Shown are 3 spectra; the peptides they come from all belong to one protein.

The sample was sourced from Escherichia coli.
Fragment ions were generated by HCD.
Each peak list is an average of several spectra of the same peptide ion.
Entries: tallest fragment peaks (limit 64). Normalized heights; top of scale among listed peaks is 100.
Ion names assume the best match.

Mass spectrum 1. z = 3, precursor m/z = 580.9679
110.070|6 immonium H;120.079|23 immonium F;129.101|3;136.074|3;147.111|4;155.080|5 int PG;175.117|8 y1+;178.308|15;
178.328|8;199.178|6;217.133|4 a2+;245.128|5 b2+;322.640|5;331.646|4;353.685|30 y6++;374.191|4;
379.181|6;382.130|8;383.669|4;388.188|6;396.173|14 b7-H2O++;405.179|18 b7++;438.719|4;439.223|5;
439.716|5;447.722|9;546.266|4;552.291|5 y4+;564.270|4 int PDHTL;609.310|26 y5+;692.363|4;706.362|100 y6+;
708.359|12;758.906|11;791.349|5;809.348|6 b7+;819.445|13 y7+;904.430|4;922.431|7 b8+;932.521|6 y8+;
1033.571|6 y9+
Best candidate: FPNPDHTLLPGMFVR, probability 99%

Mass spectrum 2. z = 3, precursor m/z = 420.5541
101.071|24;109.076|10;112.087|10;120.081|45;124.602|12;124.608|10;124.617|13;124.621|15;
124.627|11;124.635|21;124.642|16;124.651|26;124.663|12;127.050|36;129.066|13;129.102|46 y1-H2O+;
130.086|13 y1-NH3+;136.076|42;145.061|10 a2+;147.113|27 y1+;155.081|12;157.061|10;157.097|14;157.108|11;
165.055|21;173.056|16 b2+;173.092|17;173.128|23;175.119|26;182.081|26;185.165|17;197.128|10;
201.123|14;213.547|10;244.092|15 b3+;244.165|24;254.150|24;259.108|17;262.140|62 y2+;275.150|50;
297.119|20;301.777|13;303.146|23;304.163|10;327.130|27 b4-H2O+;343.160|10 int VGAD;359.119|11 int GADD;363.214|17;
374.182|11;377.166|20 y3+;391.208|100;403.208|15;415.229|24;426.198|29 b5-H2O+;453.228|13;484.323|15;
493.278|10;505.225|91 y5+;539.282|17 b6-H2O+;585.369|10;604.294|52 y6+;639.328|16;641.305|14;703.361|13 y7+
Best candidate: GDATVLVVGADDK, probability 99%

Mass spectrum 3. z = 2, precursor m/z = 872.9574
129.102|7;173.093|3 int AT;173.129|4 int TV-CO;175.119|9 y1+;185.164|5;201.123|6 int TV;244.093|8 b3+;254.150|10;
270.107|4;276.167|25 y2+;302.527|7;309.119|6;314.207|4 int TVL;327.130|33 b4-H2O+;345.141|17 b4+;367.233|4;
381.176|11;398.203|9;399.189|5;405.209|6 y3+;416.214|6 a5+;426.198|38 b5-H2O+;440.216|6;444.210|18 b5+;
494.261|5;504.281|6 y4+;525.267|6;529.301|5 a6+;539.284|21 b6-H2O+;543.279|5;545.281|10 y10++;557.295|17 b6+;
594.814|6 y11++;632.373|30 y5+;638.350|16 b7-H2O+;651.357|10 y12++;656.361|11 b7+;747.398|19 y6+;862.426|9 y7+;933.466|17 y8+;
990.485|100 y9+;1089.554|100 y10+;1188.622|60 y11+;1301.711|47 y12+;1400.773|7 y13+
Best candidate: GDATVLVVGADDKVETR, probability 99%

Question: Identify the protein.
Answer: Multidrug efflux pump subunit AcrA (acrA, P0AE06).

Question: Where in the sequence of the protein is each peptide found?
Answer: FPNPDHTLLPGMFVR (280-294), GDATVLVVGADDK (319-331), GDATVLVVGADDKVETR (319-335).

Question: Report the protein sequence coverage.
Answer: In residues: 32 of 397, or 8%.